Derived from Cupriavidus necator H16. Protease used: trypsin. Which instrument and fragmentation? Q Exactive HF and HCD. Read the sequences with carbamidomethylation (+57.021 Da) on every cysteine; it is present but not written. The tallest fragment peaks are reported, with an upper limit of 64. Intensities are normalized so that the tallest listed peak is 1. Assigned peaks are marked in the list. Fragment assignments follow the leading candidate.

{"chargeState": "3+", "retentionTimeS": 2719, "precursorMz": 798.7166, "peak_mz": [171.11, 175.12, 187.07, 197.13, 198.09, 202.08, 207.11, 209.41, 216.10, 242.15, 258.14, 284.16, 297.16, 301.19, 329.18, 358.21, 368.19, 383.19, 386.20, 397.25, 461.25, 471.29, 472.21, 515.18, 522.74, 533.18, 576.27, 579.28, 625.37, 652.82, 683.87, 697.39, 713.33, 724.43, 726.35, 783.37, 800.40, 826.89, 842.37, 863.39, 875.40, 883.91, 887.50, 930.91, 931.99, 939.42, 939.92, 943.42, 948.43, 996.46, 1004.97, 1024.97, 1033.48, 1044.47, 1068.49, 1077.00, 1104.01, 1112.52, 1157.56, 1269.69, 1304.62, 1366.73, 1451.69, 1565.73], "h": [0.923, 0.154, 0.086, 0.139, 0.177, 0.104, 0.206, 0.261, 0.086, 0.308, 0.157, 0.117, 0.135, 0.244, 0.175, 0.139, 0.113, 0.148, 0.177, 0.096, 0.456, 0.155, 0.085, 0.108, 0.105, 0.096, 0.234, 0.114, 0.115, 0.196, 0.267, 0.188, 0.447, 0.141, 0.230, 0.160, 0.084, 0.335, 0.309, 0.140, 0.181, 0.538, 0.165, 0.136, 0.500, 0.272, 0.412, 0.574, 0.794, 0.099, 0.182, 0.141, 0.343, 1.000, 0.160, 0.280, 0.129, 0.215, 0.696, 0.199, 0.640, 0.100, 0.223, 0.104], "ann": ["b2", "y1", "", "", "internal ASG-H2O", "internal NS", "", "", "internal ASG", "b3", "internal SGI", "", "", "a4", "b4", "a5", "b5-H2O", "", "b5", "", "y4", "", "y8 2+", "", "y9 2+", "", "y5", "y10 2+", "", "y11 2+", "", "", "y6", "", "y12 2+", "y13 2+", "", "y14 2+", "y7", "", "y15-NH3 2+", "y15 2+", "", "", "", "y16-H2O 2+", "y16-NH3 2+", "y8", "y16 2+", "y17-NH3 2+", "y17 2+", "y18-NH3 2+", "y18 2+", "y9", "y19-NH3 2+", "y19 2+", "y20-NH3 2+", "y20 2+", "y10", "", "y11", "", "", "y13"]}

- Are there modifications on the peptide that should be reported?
  No modification to report.

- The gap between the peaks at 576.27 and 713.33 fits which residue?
  The gap is 137.06, which matches histidine (H), residue mass 137.06.

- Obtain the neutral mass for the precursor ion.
  2393.128 Da; that is (m/z − 1.00728) times 3.

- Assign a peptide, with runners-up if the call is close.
  GIASGIENSNFFLTTEHDGQTR
ID confidence: 99%

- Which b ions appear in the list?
  b2, b3, b4 and b5.

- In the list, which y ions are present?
  y1, y4, y5, y6, y7, y8, y9, y10, y11, y12, y13, y14, y15, y16, y17, y18, y19 and y20.